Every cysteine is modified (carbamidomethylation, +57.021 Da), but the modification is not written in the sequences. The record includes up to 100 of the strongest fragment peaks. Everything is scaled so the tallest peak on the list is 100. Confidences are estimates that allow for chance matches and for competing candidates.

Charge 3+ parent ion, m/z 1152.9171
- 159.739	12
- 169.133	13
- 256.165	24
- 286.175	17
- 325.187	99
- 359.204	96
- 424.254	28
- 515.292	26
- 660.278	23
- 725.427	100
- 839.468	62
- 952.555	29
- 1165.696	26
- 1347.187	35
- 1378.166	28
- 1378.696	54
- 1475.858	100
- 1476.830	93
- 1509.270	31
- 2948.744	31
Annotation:
m/z 359.20: y3 +PSR
m/z 515.29: y5 +GV
m/z 725.43: y7 +PL
m/z 839.47: y8 +N
m/z 952.56: y9 +L
m/z 1475.86: y14
m/z 256.17: b3 +GVV
m/z 325.19: b4-H2O
m/z 424.25: b5-H2O
m/z 286.18: int. VVS
Top hit: GVVSVIM[+15.9949]PVEDM[+15.9949]PHDANGTPVDIVLNPLGVPSR 0.90
Formula: C150H246N40O49S2
Monoisotopic mass: 3455.7429 Da
Mass error: -3.9 ppm
Bond coverage: 7 of 32
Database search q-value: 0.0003
Precursor neutral mass: 3455.729 Da

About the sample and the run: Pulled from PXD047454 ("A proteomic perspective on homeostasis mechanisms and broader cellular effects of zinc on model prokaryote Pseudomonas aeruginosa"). The material is from Pseudomonas aeruginosa PAO1. Sample conditions: material: cells; medium: M9 minimal medium; time: 16 h (mid-log phase). Digest: trypsin. Spectra were acquired on Q Exactive.